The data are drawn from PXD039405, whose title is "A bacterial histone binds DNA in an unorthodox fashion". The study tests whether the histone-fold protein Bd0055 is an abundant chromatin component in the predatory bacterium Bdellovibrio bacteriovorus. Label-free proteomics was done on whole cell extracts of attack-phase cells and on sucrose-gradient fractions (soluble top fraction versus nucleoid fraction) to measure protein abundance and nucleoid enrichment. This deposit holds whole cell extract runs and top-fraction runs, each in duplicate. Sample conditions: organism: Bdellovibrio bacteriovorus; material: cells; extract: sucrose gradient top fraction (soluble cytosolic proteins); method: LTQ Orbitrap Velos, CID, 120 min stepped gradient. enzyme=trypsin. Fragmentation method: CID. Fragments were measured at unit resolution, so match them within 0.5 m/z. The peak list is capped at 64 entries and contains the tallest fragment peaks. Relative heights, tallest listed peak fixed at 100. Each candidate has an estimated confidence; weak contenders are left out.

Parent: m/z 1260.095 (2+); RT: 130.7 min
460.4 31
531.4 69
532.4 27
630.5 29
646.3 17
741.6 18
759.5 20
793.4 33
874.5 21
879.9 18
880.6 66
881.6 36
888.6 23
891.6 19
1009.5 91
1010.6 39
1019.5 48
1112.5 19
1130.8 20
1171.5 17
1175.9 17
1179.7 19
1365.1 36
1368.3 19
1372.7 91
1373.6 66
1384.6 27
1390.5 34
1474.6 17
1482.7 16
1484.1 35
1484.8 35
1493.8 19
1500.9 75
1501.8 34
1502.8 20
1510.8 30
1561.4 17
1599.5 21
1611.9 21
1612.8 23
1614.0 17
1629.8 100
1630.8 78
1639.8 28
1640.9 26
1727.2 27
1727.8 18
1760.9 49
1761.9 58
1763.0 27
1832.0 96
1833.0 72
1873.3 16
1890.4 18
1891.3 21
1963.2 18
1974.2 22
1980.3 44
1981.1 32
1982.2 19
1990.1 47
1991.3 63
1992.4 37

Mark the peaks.
460.4 y(4), 531.4 y(5), 630.5 y(6), 793.4 y(7), 880.6 y(8), 1009.5 y(9), 1372.7 y(12), 1500.9 y(13), 1629.8 y(14), 1760.9 y(15), 1832.0 y(16), 759.5 b(7), 1019.5 b(9), 1510.8 b(13), 1639.8 b(14), 1612.8 y(14)-NH3, 741.6 b(7)-H2O, 1493.8 b(13)-NH3, 1482.7 y(13)-H2O or a(13), 1611.9 y(14)-H2O or a(14), 532.4 y(5) isotope, 881.6 y(8) isotope, 1010.6 y(9) isotope, 1373.6 y(12) isotope, 1501.8 y(13) isotope, 1630.8 y(14) isotope, 1640.9 b(14) isotope, 1761.9 y(15) isotope, 1833.0 y(16) isotope

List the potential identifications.
  LNEALFAMEQDTFESYVAAQNK | near certain

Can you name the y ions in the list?
y4, y5, y6, y7, y8, y9, y12, y13, y14, y15 and y16.